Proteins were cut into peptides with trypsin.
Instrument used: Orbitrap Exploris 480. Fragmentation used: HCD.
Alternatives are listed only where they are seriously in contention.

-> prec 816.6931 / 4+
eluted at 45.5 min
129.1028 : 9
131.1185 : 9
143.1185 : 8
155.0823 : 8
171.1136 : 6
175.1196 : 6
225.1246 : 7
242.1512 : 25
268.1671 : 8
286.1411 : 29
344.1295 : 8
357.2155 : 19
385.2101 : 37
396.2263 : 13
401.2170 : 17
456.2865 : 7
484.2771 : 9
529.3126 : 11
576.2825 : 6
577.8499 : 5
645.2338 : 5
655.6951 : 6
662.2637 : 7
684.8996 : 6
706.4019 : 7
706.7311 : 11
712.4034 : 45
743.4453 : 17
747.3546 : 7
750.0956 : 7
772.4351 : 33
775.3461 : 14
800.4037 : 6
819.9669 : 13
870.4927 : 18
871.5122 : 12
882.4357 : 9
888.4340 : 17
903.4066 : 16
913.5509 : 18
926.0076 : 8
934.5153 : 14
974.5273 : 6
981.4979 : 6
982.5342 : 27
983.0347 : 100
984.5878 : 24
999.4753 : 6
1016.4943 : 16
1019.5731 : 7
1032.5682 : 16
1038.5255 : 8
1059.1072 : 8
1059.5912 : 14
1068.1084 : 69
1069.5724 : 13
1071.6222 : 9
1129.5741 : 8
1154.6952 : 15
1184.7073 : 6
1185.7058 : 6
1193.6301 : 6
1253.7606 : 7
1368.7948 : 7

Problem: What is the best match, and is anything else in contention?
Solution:
1. LQPMDFNGIIPGLQTGNVDVGIAGITIKPER, very strong, 99%

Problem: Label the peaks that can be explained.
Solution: 155.0823 = internal PG, 175.1196 = y1, 225.1246 = b2-NH3, 242.1512 = b2, 268.1671 = internal IPG, 344.1295 = internal PMD, 396.2263 = internal PGLQ, 401.2170 = y3, 529.3126 = y4, 577.8499 = y11^2, 662.2637 = internal PMDFNG, 684.8996 = y13^2, 712.4034 = y21^3, 743.4453 = y6, 750.0956 = y22^3, 819.9669 = y16^2, 870.4927 = y17^2, 903.4066 = b8, 913.5509 = y8, 926.0076 = y18-NH3^2, 934.5153 = y18^2, 984.5878 = y9, 999.4753 = b9-NH3, 1016.4943 = b9, 1019.5731 = y20^2, 1059.5912 = y21-NH3^2, 1068.1084 = y21^2, 1129.5741 = b10, 1154.6952 = y11, 1253.7606 = y12, 1368.7948 = y13
Likely co-fragmented peptide: VADVVPYLENYLSLVPGKDTVR/3 at m/z 816.45, with 171.1136 = b2, 286.1411 = b3, 385.2101 = b4, 484.2771 = b5, 772.4351 = y7, 1071.6222 = y10, 1184.7073 = y11